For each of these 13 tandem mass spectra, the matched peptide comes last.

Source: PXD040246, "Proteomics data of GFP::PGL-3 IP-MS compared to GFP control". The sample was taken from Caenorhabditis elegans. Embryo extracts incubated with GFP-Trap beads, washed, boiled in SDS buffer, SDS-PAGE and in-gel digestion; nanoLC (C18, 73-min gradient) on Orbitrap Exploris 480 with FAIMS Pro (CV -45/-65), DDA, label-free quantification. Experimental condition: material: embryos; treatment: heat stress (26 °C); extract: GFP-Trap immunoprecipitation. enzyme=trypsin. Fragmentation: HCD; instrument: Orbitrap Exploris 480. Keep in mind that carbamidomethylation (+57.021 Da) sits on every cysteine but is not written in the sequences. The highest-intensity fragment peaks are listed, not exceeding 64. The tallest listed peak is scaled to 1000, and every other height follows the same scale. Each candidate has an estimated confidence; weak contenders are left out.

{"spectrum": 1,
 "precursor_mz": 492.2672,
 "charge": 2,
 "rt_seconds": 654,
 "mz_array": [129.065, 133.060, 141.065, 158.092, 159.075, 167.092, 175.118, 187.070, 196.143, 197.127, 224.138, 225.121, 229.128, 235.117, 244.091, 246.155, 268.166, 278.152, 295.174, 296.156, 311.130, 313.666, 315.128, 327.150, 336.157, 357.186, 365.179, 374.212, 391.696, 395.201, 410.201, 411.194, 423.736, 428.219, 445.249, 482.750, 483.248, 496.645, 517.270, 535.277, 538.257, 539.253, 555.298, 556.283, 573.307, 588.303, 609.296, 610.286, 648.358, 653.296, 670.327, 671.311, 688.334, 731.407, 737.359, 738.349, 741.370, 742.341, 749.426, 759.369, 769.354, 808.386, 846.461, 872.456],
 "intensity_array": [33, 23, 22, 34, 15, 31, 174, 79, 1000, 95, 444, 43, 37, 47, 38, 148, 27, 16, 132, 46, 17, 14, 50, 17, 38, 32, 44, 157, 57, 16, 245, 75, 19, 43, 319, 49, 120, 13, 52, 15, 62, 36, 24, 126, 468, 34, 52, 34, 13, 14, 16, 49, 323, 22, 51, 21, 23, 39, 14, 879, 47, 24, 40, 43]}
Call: HPTLATSTR
Conf.: probable
Peak labels: 175.12 (y1) | 517.27 (y5-H2O) | 235.12 (b2) | 846.46 (y8) | 158.09 (y1-NH3) | 731.41 (y7-H2O) | 423.74 (y8 2+) | 535.28 (y5) | 648.36 (y6)

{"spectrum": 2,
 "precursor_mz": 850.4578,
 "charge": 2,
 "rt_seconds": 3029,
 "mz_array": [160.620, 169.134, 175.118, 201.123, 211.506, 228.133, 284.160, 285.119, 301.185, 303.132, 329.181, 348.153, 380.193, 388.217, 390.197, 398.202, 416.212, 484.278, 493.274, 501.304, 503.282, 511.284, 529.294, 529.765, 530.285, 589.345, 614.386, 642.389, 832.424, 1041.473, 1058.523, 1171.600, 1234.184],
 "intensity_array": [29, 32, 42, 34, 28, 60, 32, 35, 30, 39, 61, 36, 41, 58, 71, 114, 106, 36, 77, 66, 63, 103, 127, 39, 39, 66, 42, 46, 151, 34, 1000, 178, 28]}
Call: ISTGGIIPEGADAVIMR
Conf.: probable
Peak labels: 1058.52 (y10) | 1171.60 (y11) | 832.42 (y8) | 529.29 (b6) | 398.20 (b5-H2O) | 416.21 (b5) | 511.28 (b6-H2O) | 501.30 (a6) | 589.35 (y5) | 329.18 (TGGI internal) | 228.13 (GGI internal) | 388.22 (a5) | 175.12 (y1) | 529.77 (y10 2+) | 201.12 (b2) | 284.16 (b3-H2O)

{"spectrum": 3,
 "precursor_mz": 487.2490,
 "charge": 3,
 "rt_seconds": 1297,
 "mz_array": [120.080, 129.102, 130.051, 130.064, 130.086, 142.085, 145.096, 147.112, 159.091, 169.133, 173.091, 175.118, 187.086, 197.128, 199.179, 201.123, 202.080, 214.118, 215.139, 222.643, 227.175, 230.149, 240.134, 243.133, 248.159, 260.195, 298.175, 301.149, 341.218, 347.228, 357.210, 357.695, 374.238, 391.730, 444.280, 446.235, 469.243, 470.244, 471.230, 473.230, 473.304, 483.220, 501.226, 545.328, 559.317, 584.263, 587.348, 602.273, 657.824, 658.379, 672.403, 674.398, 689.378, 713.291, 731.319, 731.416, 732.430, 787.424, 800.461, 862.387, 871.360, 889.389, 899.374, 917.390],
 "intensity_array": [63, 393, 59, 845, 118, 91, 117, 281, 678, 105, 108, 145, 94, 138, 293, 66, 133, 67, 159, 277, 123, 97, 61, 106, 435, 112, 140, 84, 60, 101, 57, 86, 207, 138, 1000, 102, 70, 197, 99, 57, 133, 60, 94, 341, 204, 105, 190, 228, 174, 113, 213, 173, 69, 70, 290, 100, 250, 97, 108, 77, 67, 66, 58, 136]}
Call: IINSENDSNVNLK
Conf.: probable
Peak labels: 129.10 (y1-H2O) | 199.18 (a2) | 147.11 (y1) | 374.24 (y3) | 587.35 (y5) | 473.30 (y4) | 227.18 (b2) | 130.09 (y1-NH3) | 260.20 (y2) | 341.22 (b3) | 357.21 (y3-NH3)

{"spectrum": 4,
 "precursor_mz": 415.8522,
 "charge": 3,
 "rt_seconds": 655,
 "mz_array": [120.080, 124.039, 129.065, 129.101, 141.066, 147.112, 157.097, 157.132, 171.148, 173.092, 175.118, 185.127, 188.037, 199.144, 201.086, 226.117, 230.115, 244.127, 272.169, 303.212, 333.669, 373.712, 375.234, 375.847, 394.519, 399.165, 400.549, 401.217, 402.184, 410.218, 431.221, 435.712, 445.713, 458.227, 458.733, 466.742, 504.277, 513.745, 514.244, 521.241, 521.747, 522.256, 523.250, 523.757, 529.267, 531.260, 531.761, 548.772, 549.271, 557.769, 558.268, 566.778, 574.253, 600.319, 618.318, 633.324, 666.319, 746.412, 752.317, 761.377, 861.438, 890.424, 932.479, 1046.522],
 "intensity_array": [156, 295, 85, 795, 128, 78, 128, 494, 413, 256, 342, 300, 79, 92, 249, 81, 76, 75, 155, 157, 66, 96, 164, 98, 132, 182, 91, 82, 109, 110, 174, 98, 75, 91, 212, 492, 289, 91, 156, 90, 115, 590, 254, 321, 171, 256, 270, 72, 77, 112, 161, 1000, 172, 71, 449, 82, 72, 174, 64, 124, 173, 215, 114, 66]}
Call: GM[Oxidation]GNFGHQEPR
Conf.: probable
Peak labels: 175.12 (y1) | 529.27 (y4) | 120.08 (imm F) | 272.17 (y2) | 394.52 (precursor-CH4SO 3+) | 141.07 (b2-CH4SO) | 521.75 (y9 2+ isotope) | 435.71 (y7 2+) | 521.24 (y9 2+) | 401.22 (y3) | 666.32 (y5) | 333.67 (y5 2+)

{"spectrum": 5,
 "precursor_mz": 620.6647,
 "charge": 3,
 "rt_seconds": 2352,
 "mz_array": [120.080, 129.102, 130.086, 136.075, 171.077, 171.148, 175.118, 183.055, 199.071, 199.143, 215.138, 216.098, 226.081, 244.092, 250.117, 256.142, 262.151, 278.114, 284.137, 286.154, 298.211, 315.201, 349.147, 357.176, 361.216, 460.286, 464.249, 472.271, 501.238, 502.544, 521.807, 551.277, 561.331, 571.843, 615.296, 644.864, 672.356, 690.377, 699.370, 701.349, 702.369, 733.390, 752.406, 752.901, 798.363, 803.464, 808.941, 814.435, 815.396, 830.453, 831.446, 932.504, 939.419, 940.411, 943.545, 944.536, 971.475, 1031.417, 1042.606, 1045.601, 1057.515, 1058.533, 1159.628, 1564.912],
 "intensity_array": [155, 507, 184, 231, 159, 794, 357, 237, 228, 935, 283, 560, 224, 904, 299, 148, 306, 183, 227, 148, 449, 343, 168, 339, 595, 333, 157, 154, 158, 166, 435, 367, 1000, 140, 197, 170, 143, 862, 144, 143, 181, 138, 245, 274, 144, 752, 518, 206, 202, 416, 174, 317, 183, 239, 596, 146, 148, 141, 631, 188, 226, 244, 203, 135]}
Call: NELTDKNLELETVVSR
Conf.: confident
Peak labels: 561.33 (y5) | 199.14 (VV internal) | 244.09 (b2) | 690.38 (y6) | 171.15 (VV-CO internal) | 803.46 (y7) | 361.22 (y3) | 216.10 (a2) | 808.94 (y14 2+) | 175.12 (y1) | 357.18 (b3) | 460.29 (y4) | 932.50 (y8) | 262.15 (y2) | 215.14 (LT internal) | 752.90 (y13 2+ isotope) | 752.41 (y13 2+) | 1057.52 (b9) | 226.08 (b2-H2O) | 1159.63 (y10) | 815.40 (b7) | 1045.60 (y9) | 798.36 (b7-NH3) | 701.35 (b6) | 672.36 (y6-H2O)

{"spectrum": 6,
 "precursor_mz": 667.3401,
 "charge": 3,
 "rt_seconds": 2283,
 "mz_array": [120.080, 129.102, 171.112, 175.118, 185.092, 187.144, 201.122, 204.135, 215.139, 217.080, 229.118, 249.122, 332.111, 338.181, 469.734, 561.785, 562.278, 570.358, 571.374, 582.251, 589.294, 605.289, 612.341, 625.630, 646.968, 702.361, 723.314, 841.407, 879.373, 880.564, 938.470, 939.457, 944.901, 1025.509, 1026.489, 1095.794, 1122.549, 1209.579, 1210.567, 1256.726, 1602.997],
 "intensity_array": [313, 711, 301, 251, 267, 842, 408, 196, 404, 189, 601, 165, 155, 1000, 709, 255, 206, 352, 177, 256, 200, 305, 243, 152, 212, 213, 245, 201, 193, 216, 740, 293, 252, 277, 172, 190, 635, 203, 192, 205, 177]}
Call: LGTSFTLASPSPNDTGHLGK
Conf.: probable
Peak labels: 938.47 (y9) | 129.10 (y1-H2O) | 469.73 (y9 2+) | 1122.55 (y11) | 120.08 (imm F) | 605.29 (y12 2+) | 171.11 (b2) | 1025.51 (y10) | 561.79 (y11 2+) | 612.34 (y6) | 1209.58 (y12) | 841.41 (y8) | 589.29 (b6-H2O) | 204.14 (y2)

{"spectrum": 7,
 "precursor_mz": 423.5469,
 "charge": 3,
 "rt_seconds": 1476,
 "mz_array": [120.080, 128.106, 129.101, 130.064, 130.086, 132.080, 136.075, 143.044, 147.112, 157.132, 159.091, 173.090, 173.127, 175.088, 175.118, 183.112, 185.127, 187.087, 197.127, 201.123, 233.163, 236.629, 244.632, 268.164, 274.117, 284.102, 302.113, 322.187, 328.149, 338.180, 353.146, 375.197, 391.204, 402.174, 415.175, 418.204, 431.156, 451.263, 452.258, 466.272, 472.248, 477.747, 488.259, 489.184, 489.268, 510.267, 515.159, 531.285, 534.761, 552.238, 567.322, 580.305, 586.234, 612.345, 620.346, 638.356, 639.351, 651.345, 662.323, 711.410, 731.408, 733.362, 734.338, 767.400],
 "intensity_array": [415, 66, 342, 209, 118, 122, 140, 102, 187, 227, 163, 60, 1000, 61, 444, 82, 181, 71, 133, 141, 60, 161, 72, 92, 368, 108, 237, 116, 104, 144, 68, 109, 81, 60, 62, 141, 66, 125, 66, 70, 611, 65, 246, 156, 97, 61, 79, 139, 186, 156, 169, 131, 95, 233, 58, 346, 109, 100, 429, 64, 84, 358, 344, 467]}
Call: TVDWEATYRK
Conf.: confident
Peak labels: 173.13 (a2) | 767.40 (y6) | 638.36 (y5) | 129.10 (y1-H2O) | 147.11 (y1) | 534.76 (y8 2+) | 567.32 (y4) | 159.09 (imm W) | 201.12 (b2) | 136.08 (imm Y) | 130.09 (y1-NH3) | 375.20 (y6-H2O 2+) | 183.11 (b2-H2O) | 466.27 (y3) | 431.16 (DWE internal) | 620.35 (y5-H2O)

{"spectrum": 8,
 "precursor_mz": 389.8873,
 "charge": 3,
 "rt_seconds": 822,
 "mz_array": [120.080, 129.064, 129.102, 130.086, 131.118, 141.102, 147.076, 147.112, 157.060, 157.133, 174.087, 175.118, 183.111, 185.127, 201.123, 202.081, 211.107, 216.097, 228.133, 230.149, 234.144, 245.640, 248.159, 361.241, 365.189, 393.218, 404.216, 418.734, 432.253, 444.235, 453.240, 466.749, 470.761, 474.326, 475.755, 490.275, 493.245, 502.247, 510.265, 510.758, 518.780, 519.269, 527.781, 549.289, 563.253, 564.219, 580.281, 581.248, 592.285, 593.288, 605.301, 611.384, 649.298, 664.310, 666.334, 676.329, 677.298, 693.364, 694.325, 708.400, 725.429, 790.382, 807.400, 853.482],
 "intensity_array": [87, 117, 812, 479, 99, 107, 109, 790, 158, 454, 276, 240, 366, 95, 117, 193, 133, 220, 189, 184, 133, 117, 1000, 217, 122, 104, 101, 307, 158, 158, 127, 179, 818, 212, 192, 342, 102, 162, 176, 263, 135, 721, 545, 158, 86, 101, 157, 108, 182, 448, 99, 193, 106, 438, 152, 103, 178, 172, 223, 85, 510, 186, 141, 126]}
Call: INSQNHLITK
Conf.: confident
Peak labels: 248.16 (y2) | 470.76 (y8 2+) | 129.10 (y1-H2O) | 147.11 (y1) | 519.27 (y9-NH3 2+) | 527.78 (y9 2+) | 725.43 (y6) | 130.09 (y1-NH3) | 418.73 (y7-NH3 2+) | 174.09 (NS-CO internal) | 694.33 (b6) | 216.10 (SQ internal) | 361.24 (y3) | 474.33 (y4) | 202.08 (NS internal) | 611.38 (y5) | 228.13 (b2) | 790.38 (b7-NH3) | 230.15 (y2-H2O) | 677.30 (b6-NH3) | 807.40 (b7) | 518.78 (y9-H2O 2+) | 211.11 (b2-NH3) | 853.48 (y7) | 365.19 (NHL internal) | 493.25 (QNHL internal) | 708.40 (y6-NH3)

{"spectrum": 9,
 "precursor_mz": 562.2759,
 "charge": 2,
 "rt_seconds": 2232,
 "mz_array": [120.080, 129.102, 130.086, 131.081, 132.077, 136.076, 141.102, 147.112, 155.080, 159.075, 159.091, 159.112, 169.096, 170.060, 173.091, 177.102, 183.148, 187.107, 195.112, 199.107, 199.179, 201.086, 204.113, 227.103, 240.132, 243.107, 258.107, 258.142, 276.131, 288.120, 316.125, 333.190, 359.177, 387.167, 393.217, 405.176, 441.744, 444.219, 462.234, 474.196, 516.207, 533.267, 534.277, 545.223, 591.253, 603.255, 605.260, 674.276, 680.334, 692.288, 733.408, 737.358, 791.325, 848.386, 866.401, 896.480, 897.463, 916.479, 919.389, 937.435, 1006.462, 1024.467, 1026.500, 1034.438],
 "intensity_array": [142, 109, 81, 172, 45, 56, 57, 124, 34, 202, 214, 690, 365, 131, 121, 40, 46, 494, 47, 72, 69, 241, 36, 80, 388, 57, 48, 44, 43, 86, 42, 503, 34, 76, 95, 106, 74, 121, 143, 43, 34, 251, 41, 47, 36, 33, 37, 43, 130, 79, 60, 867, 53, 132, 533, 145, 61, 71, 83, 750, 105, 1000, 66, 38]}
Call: VSAEGFAEWK
Conf.: confident
Peak labels: 1024.47 (y9) | 737.36 (y6) | 937.44 (y8) | 159.11 (a2) | 866.40 (y7) | 333.19 (y2) | 187.11 (b2) | 240.13 (b3-H2O) | 169.10 (b2-H2O) | 533.27 (y4) | 201.09 (AE internal) | 159.09 (imm W) | 159.08 (SA internal) | 131.08 (SA-CO internal) | 462.23 (y3) | 120.08 (imm F) | 848.39 (y7-H2O) | 680.33 (y5) | 147.11 (y1) | 173.09 (AE-CO internal) | 444.22 (y3-H2O) | 129.10 (y1-H2O) | 405.18 (AEGF internal) | 1006.46 (y9-H2O) | 130.09 (y1-NH3) | 387.17 (AEW internal) | 258.11 (AEG internal) | 258.14 (b3) | 276.13 (GFA internal) | 316.13 (EW internal)

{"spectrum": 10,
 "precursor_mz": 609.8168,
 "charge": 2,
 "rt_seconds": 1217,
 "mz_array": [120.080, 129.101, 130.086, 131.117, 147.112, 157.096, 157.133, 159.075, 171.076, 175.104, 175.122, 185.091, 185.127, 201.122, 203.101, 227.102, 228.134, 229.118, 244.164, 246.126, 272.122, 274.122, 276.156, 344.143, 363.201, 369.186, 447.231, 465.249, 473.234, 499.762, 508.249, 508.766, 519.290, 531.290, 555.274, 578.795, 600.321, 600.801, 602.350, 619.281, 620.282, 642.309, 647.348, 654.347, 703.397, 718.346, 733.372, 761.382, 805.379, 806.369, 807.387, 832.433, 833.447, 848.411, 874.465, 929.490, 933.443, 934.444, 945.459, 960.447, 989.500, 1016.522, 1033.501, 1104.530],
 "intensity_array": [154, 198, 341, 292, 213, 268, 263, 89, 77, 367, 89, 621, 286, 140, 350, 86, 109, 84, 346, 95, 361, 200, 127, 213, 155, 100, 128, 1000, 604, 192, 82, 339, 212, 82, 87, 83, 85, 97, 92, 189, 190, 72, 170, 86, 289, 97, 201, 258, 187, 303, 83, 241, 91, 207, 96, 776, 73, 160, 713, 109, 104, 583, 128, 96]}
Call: TTSPETNLVEK
Conf.: confident
Peak labels: 465.25 (y8 2+) | 929.49 (y8) | 185.09 (b2-H2O) | 1016.52 (y9) | 272.12 (b3-H2O) | 203.10 (b2) | 130.09 (y1-NH3) | 508.77 (y9 2+) | 703.40 (y6) | 832.43 (y7) | 147.11 (y1) | 129.10 (y1-H2O) | 499.76 (y9-H2O 2+) | 276.16 (y2) | 600.80 (precursor-H2O 2+) | 602.35 (y5) | 555.27 (PETNL internal) | 654.35 (PETNLV internal)

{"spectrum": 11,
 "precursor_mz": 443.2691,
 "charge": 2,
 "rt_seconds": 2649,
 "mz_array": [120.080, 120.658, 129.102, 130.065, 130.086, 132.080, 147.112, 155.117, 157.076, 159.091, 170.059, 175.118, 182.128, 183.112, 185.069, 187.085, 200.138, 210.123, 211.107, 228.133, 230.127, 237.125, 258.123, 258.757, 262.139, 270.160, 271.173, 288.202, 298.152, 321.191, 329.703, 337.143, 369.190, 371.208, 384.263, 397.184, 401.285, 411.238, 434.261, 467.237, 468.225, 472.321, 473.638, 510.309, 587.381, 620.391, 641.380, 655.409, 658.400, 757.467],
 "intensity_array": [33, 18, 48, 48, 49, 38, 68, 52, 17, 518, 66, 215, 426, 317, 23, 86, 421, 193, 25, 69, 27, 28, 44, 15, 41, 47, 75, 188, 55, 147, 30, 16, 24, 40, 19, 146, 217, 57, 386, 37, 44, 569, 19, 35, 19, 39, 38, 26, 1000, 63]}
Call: QVWAILR
Conf.: confident
Peak labels: 658.40 (y5) | 472.32 (y4) | 159.09 (imm W) | 200.14 (a2) | 434.26 (precursor-H2O 2+) | 401.29 (y3) | 175.12 (y1) | 210.12 (b2-H2O) | 288.20 (y2) | 321.19 (y5-NH3 2+) | 397.18 (b3-NH3) | 271.17 (y2-NH3) | 228.13 (b2) | 757.47 (y6) | 258.12 (WA internal) | 468.23 (b4-NH3) | 371.21 (WAI internal) | 467.24 (b4-H2O) | 329.70 (y5 2+) | 230.13 (WA-CO internal) | 211.11 (b2-NH3)

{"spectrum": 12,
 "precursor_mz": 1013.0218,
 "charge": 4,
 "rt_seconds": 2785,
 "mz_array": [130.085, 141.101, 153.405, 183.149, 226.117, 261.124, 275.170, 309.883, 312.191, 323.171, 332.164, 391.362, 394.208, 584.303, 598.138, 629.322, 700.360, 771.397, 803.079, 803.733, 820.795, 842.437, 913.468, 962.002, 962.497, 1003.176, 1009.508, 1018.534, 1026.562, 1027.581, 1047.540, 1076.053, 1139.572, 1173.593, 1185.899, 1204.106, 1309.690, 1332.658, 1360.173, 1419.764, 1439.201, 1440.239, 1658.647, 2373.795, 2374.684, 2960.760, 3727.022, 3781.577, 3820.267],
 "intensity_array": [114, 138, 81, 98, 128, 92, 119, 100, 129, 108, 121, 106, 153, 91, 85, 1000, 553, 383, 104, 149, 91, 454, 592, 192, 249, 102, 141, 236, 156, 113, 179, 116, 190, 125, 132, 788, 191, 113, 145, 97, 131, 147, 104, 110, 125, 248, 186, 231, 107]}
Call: APPQPYQAYQQRPQGIVIGGQEPLTSAM[Oxidation]LAAAAPQEQK
Conf.: probable
Peak labels: 629.32 (y5) | 1204.11 (b22 2+) | 913.47 (y9) | 700.36 (y6) | 842.44 (y8) | 771.40 (y7) | 962.50 (b17 2+ isotope) | 1018.53 (b18 2+) | 962.00 (b17 2+) | 1139.57 (b21 2+) | 1026.56 (y10) | 394.21 (b4) | 141.10 (a2) | 312.19 (PLT internal) | 226.12 (PQ internal) | 1173.59 (y11) | 332.16 (AM[Oxidation]L internal) | 275.17 (y2) | 130.09 (y1-NH3) | 323.17 (PPQ internal) | 261.12 (PY internal)

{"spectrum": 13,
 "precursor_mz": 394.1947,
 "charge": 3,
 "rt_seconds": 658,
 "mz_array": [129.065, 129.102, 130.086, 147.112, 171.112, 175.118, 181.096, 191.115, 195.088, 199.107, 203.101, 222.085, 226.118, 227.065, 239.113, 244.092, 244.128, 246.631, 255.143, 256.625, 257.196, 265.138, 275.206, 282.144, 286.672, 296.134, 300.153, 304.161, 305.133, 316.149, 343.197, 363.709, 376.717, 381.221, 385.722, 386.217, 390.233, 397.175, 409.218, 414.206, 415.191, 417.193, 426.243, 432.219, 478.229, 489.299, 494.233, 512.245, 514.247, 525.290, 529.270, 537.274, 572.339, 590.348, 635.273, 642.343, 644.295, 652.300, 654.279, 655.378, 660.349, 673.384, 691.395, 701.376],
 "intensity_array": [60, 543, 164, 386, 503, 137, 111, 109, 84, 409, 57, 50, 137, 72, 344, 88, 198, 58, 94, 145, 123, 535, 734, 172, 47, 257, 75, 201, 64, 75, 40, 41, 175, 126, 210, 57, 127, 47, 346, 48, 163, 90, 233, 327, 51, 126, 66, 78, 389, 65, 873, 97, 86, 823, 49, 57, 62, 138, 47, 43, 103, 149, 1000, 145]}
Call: THGLQDPQER
Conf.: confident
Peak labels: 529.27 (y4) | 265.14 (y4 2+) | 409.22 (b4) | 239.11 (b2) | 432.22 (y3) | 296.13 (b3) | 304.16 (y2) | 415.19 (y3-NH3) | 256.63 (y4-NH3 2+) | 652.30 (b6) | 175.12 (y1) | 381.22 (a4) | 537.27 (b5) | 512.25 (y4-NH3) | 644.30 (y5) | 635.27 (b6-NH3) | 414.21 (y3-H2O)